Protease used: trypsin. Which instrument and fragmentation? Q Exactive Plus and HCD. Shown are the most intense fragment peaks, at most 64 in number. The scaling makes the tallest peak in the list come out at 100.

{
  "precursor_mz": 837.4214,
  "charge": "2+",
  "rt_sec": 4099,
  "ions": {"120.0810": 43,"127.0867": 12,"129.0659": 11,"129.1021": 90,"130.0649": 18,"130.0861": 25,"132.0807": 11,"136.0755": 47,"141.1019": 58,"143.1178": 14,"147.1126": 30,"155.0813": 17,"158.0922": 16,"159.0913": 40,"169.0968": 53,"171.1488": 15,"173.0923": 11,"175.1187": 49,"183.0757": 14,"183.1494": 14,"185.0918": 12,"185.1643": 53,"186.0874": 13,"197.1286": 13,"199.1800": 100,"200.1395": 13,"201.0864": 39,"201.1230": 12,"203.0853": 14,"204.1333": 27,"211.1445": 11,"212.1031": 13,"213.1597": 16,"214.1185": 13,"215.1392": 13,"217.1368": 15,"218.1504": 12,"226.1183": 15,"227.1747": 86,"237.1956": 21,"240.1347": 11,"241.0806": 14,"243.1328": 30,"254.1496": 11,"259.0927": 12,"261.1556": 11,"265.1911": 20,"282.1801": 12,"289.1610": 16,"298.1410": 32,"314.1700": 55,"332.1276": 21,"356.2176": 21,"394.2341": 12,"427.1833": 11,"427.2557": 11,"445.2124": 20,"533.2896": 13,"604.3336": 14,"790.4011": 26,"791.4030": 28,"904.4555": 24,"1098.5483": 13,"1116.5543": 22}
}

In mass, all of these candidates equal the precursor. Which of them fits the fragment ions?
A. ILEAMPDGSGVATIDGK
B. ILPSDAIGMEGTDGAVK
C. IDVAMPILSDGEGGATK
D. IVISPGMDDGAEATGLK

Answer: A
b and y ion matches: 8 for A, 2 for B, 1 for C and 2 for D.

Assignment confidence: 0.99
Annotation: y1-H2O at 129.1021, y1-NH3 at 130.0861, y1 at 147.1126, a2 at 199.1800, y2 at 204.1333, b2 at 227.1747, int LEA at 314.1700, int EAM at 332.1276, b3 at 356.2176, b4 at 427.2557, int LEAM at 445.2124, y5 at 533.2896, y6 at 604.3336, y12-H2O at 1098.5483, y12 at 1116.5543